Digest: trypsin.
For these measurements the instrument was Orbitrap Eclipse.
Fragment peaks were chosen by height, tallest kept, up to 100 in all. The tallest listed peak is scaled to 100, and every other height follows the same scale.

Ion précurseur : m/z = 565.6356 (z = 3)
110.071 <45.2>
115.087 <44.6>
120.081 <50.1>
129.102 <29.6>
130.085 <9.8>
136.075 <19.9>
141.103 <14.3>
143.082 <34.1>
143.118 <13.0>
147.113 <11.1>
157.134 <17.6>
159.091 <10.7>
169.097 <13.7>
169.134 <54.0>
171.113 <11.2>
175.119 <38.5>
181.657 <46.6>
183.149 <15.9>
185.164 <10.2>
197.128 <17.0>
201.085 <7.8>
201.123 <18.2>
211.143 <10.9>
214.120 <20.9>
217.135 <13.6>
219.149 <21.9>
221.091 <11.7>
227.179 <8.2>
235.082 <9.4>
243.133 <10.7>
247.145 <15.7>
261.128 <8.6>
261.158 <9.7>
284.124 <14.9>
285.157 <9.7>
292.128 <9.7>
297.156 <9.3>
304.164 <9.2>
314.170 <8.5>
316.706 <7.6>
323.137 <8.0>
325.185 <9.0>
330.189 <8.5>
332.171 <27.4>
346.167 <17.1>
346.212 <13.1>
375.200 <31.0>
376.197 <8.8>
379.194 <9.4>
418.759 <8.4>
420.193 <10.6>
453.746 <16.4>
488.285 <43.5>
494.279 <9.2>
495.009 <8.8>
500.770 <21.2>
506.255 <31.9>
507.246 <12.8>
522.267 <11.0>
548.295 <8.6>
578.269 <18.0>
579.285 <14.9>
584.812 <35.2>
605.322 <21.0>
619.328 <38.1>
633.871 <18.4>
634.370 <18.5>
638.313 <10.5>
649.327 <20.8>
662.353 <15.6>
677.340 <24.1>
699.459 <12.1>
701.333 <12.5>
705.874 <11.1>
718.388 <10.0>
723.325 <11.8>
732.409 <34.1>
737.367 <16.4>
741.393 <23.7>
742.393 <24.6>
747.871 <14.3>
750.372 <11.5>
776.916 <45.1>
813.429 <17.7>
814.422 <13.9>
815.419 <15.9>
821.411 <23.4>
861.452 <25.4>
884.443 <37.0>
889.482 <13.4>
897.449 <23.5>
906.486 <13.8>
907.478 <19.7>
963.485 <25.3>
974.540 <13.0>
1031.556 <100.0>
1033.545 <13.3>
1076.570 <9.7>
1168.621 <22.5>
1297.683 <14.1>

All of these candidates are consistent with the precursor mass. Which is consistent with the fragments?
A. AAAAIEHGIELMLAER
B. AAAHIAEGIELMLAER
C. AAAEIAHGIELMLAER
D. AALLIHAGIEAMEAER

AAAAIEHGIELMLAER, labeled A.

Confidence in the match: 99%
Fragment ions: immonium H = 110.071; a2 = 115.087; b2 = 143.082; y1 = 175.119; b3 = 214.120; b4 = 285.157; y2 = 304.164; int(AIE) = 314.170; y3 = 375.200; y4 = 488.285; y10++ = 584.812; y5 = 619.328; y11++ = 649.327; y12++ = 705.874; y6 = 732.409; y13++ = 741.393; y14++ = 776.916; y7 = 861.452; b10 = 963.485; y8 = 974.540; y9 = 1031.556; b11 = 1076.570; y10 = 1168.621; y11 = 1297.683